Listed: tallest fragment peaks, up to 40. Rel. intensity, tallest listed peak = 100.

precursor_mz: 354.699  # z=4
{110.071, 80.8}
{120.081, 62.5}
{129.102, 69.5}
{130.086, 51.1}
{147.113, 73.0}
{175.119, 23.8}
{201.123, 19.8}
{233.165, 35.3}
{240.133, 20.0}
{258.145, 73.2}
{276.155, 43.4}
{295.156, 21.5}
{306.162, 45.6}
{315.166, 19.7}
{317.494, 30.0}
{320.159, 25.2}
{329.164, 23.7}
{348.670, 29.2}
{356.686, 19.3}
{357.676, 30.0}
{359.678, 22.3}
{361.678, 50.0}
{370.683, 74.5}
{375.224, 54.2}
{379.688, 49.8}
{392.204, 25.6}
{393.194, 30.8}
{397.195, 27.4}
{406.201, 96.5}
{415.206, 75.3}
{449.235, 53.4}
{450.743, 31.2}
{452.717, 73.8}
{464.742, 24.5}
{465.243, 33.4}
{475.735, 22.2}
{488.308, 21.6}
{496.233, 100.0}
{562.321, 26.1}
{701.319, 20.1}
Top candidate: EHRPHTAVLVEK 0.99
Calculated monoisotopic mass: 1414.7681 Da; Share of listed intensity explained: 49%; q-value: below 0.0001; Protein: Tripartite motif-containing protein 26 (Trim26, Q99PN3); Protein's organism: Mus musculus; Residues the ladder does not order: E1-H5
Marked peaks:
b7-H2O++: 406.201
immonium H: 110.071
b7++: 415.206
b6-H2O++: 370.683
y2-H2O: 258.145
y1: 147.113
y1-H2O: 129.102
y3: 375.224
y1-NH3: 130.086
b6++: 379.688
y2: 276.155
b5-H2O++: 320.159
b8++: 464.742
b5++: 329.164
y4: 488.308

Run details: This one is from Mus musculus. Peptides were produced with trypsin as the protease. Spectra were recorded on Orbitrap Exploris 480 using HCD fragmentation.